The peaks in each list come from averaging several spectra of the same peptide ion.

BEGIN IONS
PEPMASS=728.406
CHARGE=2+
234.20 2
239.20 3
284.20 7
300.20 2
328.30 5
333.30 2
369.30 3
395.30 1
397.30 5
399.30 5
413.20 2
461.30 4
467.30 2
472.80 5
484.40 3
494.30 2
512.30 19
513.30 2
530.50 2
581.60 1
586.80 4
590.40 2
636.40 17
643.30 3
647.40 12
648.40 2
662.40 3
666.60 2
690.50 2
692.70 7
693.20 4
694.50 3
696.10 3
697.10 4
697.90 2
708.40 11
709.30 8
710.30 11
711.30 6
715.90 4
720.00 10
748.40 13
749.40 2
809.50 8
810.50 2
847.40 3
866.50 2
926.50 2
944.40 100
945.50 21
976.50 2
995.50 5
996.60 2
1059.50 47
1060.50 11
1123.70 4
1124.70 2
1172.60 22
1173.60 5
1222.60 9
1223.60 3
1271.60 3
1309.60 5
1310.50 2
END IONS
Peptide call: ALVLDPVTGEQVSK (99%)
Mods: none
Elemental formula: C64H110N16O22
Monoisotopic mass: 1454.7981 Da
Matched intensity: 80%
Cleavages seen: 12 of 13
Source protein: Lysine--tRNA ligase, cytoplasmic (krs1, Q9UUE6)
Location: 15-28
Residues the ladder does not order: A1-L2
Peak annotations: y2 = 234.20; b3 = 284.20; a4 = 369.30; b4 = 397.30; y4 = 461.30; y9^2 = 472.80; a5 = 484.40; b5-H2O = 494.30; b5 = 512.30; b5+i = 513.30; y10^2 = 530.50; y11^2 = 586.80; y5 = 590.40; y12^2 = 636.40; y6 = 647.40; y6+i = 648.40; b7 = 708.40; y7 = 748.40; y7+i = 749.40; b8 = 809.50; b8+i = 810.50; y8 = 847.40; b9 = 866.50; y9-H2O = 926.50; y9 = 944.40; y9+i = 945.50; b10 = 995.50; b10+i = 996.60; y10 = 1059.50; y10+i = 1060.50; b11 = 1123.70; b11+i = 1124.70; y11 = 1172.60; y11+i = 1173.60; b12 = 1222.60; b12+i = 1223.60; y12 = 1271.60; b13 = 1309.60; b13+i = 1310.50

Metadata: Organism: Schizosaccharomyces pombe. Frag. method: CID. MS2 resolution: low (0.5 m/z tolerance).